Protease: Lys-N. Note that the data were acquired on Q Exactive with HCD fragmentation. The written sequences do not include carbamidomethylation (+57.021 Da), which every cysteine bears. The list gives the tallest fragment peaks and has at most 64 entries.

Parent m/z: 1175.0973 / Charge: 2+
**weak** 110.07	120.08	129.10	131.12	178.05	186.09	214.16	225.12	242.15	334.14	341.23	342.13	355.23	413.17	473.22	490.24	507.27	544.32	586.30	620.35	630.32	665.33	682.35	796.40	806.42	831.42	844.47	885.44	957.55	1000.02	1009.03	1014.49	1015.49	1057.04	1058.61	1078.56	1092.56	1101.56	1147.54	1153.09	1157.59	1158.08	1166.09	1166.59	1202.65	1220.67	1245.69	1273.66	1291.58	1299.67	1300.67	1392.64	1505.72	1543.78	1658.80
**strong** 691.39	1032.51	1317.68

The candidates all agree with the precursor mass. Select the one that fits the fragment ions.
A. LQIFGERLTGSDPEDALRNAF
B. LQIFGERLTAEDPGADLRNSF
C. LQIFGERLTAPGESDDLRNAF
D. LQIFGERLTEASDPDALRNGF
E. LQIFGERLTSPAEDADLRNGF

It is A, LQIFGERLTGSDPEDALRNAF. Matches (b and y ions) = 22 for A, 10 for B, 14 for C, 10 for D and 10 for E.

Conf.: 99%
Peak annotations: y4 (507.27) | y5 (620.35) | y6 (691.39) | y7 (806.42) | y9 (1032.51) | y10 (1147.54) | y12 (1291.58) | y13 (1392.64) | y14 (1505.72) | y15++ (831.42) | b2 (242.15) | b3 (355.23) | b7 (844.47) | b8 (957.55) | b9 (1058.61) | b11 (1202.65) | b12 (1317.68) | b14 (1543.78) | b15 (1658.80) | b18++ (1000.02) | b19++ (1057.04) | b20++ (1092.56) | y3-NH3 (334.14) | y4-NH3 (490.24) | y9-H2O (1014.49) | y9-NH3 (1015.49) | b2-NH3 (225.12) | b12-H2O (1299.67) | a2 (214.16) | parent-H2O++ (1166.09) | parent-NH3++ (1166.59) | int NA (186.09) | int ALR (341.23) | int DPE (342.13) | int PEDA (413.17) | int PEDALR (682.35) | F immonium (120.08) | b12-H2O 13C (1300.67)